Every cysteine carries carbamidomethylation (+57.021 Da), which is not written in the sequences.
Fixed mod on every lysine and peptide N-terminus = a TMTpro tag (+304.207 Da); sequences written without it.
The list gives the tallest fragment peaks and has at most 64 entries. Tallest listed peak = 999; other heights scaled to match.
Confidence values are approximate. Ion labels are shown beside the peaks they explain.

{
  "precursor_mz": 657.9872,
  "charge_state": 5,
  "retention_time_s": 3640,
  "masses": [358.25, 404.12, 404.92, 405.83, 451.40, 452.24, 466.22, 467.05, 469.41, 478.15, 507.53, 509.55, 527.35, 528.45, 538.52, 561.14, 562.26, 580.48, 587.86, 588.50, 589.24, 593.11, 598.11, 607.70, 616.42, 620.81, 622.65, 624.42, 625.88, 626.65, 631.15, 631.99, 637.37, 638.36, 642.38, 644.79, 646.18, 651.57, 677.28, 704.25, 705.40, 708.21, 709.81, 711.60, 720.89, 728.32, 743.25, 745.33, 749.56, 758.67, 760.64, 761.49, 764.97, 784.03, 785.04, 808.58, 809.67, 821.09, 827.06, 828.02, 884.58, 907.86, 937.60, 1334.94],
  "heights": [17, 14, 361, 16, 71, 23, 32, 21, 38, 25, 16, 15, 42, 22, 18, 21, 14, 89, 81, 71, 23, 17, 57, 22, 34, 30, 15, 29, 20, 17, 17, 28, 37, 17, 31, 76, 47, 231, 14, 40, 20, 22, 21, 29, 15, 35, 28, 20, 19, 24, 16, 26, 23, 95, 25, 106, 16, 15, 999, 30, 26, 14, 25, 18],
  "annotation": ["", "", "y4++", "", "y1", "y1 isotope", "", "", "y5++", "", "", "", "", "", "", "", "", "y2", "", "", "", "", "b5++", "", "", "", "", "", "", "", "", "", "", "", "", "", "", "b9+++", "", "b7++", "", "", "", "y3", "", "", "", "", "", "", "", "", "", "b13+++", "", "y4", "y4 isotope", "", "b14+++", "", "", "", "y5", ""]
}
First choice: KLETNPDIKPSNVEPMEK
Probability: 99%
PTMs: only the fixed ones
Precursor error: +6.1 ppm
Share of listed intensity explained: 63%
Bond coverage: 8 of 17
Precursor neutral mass: 3284.900 Da

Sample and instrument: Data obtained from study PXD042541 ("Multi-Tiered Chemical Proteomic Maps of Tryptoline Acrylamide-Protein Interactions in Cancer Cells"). In terms of species, the sample is from Homo sapiens. Sample details: strain: Ramos; material: cells. Proteins were proteolysed with trypsin. The technique used to fragment the peptides was CID. Expect fragment mass errors of up to 0.5 m/z.